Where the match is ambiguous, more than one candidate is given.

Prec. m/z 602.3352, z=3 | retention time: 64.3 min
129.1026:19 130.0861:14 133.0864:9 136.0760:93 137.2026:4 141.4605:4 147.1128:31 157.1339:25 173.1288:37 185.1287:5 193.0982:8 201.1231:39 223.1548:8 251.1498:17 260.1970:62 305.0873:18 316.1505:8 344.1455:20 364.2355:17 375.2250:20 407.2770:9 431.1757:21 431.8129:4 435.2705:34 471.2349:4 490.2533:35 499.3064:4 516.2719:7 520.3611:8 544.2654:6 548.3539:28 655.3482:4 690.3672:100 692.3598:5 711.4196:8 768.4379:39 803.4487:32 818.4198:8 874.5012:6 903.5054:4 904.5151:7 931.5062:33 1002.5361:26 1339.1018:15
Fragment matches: 147.11 y1 | 260.20 y2 | 375.23 y3 | 490.25 y4 | 690.37 y6 | 803.45 y7 | 874.50 y8 | 185.13 b2 | 435.27 b4 | 548.35 b5 | 711.42 b6 | 768.44 b7 | 931.51 b8 | 1002.54 b9 | 129.10 y1-18 | 130.09 y1-17 | 157.13 a2 | 407.28 a4 | 520.36 a5 | 903.51 a8 | 173.13 int(LS-28) | 201.12 int(LS) | 223.15 int(LH-28) | 251.15 int(LH) | 316.15 int(SID) | 344.15 int(IDD) | 364.24 int(ILH) | 431.18 int(SIDD) | 471.23 int(HLYG) | 136.08 imm(Y)
Candidate: AILHLYGYALSIDDLK (prob. 99%)
Modified residues: none
Chemical formula: C85H133N19O24
Error: +3.7 ppm
Intensity explained: 89%
Bonds covered: 12 of 15
Source protein: Transketolase (SMACR_04018, A0A8S8ZPE7)
Protein's organism: Sordaria macrospora
Neutral mass: 1803.984 Da
Cleavage: one end was not made by the enzyme
Order not shown by the fragments: A1-I2, L3-H4, S11-I12

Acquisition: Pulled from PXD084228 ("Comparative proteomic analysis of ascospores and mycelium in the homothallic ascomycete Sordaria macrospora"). The sample was prepared from Sordaria macrospora. Experimental condition: genotype: wild type; medium: SWG medium. Protease: trypsin. Acquisition details: instrument Q Exactive HF, fragmentation HCD.